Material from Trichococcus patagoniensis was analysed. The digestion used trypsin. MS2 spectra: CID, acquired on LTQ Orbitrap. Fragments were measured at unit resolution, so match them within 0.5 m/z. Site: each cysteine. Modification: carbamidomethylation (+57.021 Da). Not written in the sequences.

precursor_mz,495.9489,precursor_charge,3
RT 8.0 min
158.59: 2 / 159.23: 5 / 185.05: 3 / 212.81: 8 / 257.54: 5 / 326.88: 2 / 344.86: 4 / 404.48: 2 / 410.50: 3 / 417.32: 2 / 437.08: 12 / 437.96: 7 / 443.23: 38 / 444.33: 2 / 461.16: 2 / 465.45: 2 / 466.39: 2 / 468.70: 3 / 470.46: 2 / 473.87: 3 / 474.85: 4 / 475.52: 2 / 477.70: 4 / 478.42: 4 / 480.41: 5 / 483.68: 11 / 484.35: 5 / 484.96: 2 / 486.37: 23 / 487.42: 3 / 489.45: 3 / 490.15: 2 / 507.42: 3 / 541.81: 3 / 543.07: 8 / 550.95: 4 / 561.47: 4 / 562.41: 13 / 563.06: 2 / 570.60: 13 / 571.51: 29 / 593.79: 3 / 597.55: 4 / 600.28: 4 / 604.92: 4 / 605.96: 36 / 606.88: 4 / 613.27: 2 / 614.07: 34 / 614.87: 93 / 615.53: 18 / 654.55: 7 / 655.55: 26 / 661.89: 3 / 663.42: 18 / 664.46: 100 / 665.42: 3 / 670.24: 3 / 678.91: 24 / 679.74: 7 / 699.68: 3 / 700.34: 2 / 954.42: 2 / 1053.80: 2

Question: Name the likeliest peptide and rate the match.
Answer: SAVSGGGRKPWKQK, almost certain

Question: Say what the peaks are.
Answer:
443.23: y12+++
543.07: y9++
571.51: y10++
605.96: y11-H2O++ or b12++
614.87: y11++
655.55: y12-H2O++
664.46: y12++

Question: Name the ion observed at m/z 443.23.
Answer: m/z 443.23 is due to y12+++, that is, the last 12 residues (VSGGGRKPWKQK), charge 3+.

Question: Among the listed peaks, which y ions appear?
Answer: y9, y10, y11 and y12.